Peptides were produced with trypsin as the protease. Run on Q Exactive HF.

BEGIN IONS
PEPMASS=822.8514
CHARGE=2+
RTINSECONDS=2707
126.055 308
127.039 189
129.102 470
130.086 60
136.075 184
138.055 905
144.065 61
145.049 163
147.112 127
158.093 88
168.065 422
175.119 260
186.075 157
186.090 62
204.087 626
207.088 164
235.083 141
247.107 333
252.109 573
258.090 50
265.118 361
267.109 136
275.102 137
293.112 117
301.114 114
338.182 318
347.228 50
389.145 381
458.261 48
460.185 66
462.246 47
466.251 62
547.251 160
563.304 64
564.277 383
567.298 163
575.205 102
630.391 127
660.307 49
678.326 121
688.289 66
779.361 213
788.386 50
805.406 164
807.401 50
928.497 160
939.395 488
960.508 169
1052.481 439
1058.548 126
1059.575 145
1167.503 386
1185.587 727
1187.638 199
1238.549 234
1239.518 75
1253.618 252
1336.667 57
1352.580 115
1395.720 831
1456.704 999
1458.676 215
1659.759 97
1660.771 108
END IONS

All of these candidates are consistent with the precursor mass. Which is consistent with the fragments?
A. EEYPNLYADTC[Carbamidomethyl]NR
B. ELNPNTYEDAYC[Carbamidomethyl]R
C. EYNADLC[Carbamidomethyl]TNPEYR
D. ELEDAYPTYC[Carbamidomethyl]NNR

Best fit: C

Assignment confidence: high
Peaks accounted for: 175.12 y1; 338.18 y2; 564.28 y4; 678.33 y5; 779.36 y6; 939.40 y7; 1052.48 y8; 1167.50 y9; 1238.55 y10; 1352.58 y11; 293.11 b2; 158.09 y1-NH3; 547.25 y4-NH3; 660.31 y5-H2O; 275.10 b2-H2O; 389.15 b3-H2O; 460.19 b4-H2O; 575.21 b5-H2O; 688.29 b6-H2O; 265.12 a2; 301.11 NAD internal; 136.08 Y immonium